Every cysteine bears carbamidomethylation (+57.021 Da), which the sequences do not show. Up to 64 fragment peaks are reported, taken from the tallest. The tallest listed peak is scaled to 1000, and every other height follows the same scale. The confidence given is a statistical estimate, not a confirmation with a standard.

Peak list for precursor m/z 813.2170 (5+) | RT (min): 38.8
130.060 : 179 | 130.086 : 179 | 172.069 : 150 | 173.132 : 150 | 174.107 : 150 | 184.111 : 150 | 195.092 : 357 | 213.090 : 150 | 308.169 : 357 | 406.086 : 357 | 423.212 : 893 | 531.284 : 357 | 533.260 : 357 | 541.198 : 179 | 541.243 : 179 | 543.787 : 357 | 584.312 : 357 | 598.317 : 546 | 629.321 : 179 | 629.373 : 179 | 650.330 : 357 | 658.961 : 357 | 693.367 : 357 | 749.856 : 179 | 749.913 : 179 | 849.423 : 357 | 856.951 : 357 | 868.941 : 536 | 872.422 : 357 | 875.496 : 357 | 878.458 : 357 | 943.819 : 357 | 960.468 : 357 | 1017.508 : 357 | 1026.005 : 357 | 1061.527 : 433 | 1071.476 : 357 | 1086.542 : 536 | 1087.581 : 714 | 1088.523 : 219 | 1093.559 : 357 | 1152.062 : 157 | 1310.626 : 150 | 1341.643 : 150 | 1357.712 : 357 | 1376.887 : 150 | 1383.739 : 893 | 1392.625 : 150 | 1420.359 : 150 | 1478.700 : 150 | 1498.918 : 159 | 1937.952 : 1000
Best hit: HGIDPGVNAFRESLIEDSIGSLGNSLPSLPDYLSNLHK
Probability correct: 60%
Other possibilities: something unlisted (prob. 40%)
Identified fragments:
y1-NH3: 130.086
b3: 308.169
y9²⁺: 543.787
y16-H2O²⁺: 868.941
b18-H2O²⁺: 960.468
b19-NH3²⁺: 1017.508
b19²⁺: 1026.005
y9: 1086.542
y12: 1383.739
b18: 1937.952

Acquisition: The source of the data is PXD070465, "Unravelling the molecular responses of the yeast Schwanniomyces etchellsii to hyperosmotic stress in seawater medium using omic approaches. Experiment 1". Sample details: organism: Schwanniomyces etchellsii; strain: CECT 11406; material: yeast cells. Digestion of the proteins employed trypsin. Data acquired on TripleTOF 6600+.